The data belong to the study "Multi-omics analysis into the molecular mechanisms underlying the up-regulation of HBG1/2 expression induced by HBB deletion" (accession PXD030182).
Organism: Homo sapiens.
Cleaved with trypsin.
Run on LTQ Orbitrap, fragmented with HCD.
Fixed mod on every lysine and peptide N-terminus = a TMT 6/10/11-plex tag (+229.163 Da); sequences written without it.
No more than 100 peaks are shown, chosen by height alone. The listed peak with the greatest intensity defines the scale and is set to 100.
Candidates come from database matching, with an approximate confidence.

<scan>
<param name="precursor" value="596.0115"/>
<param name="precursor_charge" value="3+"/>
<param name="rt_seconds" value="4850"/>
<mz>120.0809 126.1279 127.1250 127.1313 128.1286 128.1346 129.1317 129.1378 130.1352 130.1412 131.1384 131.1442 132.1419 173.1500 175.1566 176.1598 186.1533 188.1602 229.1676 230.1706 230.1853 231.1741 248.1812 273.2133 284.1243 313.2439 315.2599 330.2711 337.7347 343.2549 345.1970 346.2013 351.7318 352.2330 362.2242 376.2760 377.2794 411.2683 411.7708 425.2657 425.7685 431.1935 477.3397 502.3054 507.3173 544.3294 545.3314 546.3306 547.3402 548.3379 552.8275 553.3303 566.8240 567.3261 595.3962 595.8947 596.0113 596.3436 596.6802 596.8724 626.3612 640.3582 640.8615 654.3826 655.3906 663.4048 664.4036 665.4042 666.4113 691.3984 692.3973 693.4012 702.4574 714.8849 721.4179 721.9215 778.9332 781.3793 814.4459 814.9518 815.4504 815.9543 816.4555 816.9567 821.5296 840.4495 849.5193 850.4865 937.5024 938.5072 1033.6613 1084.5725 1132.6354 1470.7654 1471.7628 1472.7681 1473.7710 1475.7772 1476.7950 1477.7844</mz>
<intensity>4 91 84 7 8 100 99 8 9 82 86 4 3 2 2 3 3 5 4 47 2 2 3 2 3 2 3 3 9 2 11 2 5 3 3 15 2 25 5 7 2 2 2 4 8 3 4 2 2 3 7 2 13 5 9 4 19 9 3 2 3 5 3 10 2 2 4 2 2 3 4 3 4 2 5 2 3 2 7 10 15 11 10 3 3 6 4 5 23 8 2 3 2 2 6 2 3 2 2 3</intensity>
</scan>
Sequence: DKFPGEFMK (99%)
Modifications: only the fixed ones | Precursor error: +1.3 ppm | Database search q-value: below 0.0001 | Species: Homo sapiens
Interpreted peaks: 128.1346 = tag reporter | 129.1317 = tag reporter | 126.1279 = tag reporter | 131.1384 = tag reporter | 127.1250 = tag reporter | 130.1412 = tag reporter | 230.1706 = cleaved tag | 937.5024 = y6 | 596.0113 = parent(3+) | 376.2760 = y1 | 566.8240 = b6(2+) | 345.1970 = b1 | 654.3826 = y3 | 596.3436 = parent(3+) iso1 | 130.1352 = tag reporter | 938.5072 = y6 iso1 | 507.3173 = y2 | 128.1286 = tag reporter | 129.1378 = tag reporter | 127.1313 = tag reporter | 425.2657 = b3(2+) | 840.4495 = y5 | 640.3582 = b7(2+) | 351.7318 = b2(2+) | 721.4179 = y8(2+) | 567.3261 = b6(2+) iso1 | 502.3054 = b5(2+) | 702.4574 = b2 | 120.0809 = immonium F | 131.1442 = tag reporter | 849.5193 = b3 | 1084.5725 = y7 | 596.6802 = parent(3+) iso2 | 821.5296 = a3 | 284.1243 = internal-PGE | 352.2330 = b2(2+) iso1 | 132.1419 = tag reporter iso1 | 640.8615 = b7(2+) iso1 | 231.1741 = cleaved tag iso1 | 431.1935 = internal-FPGE | 655.3906 = y3 iso1 | 377.2794 = y1 iso1 | 346.2013 = b1 iso1 | 1132.6354 = b6 | 425.7685 = b3(2+) iso1 | 721.9215 = y8(2+) iso1